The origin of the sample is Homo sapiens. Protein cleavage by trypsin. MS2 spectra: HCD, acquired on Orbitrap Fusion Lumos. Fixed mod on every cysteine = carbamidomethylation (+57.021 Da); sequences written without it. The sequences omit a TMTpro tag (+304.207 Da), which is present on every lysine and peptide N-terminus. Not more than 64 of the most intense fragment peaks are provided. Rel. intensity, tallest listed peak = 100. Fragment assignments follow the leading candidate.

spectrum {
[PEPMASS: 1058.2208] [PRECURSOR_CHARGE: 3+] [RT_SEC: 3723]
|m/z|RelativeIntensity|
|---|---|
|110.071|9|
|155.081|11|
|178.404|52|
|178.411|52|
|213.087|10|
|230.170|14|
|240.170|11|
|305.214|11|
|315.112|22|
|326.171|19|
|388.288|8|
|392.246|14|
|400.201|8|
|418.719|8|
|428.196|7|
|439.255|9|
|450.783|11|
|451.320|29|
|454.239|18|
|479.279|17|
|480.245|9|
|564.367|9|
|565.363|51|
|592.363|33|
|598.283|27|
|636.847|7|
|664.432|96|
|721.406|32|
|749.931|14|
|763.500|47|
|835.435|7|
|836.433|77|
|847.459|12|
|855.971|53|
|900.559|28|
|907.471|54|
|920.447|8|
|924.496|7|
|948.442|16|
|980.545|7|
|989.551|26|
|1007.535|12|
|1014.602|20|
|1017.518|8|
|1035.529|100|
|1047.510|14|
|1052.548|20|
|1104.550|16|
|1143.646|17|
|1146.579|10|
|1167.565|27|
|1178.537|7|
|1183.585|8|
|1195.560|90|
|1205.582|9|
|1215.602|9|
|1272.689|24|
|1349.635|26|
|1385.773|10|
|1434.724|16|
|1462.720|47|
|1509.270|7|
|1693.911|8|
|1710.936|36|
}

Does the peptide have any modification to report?
No modification to report.

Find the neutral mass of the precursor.
Computed: 3171.641 Da. Method: (m/z − 1.00728) × 3.

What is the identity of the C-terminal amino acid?
Lysine (K).

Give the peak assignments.
y1+ +K 451.320, y2+ +N 565.363, y3+ +V 664.432, y4+ +V 763.500, y5+ +H 900.559, y5++ 450.783, y6+ +N 1014.602, y7+ +E 1143.646, y8+ +E 1272.689, y8++ 636.847, y9+ +I 1385.773, y10++ +L 749.931, y12+ +PD 1710.936, y12++ 855.971, y15++ +PGL 989.551, b1+ +S 392.246, b2+ +S 479.279, b3+ +I 592.363, b4+ +E 721.406, b5+ +D 836.433, b6+ +A 907.471, b7+ +Q 1035.529, b8+ +C 1195.560, b10+ +PG 1349.635, b11+ +L 1462.720, b19++ 1205.582, y12-NH3+ 1693.911, y12-NH3++ 847.459, y15-H2O++ 980.545, b7-H2O+ 1017.518, b8-NH3+ 1178.537, a3+ 564.367, a7+ 1007.535, a8+ 1167.565, a11+ 1434.724, p-NH3+++ 1052.548, internal PG 155.081, internal PD 213.087, internal CPG 315.112, internal LPD 326.171, internal CPGL 428.196, internal LPDL 439.255, internal PGLPD 480.245, imm H 110.071, intact tag 305.214

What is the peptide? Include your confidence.
- SSIEDAQCPGLPDLIEENHVVNK (prob. 99%)

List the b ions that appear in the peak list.
b1, b2, b3, b4, b5, b6, b7, b8, b10, b11 and b19.

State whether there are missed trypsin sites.
None were missed.

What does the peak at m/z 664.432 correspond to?
m/z 664.432 represents y3+, namely the last 3 residues (VNK), charge 1+.

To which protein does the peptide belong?
Disks large-associated protein 5 (DLGAP5, Q15398), residues 689 to 711.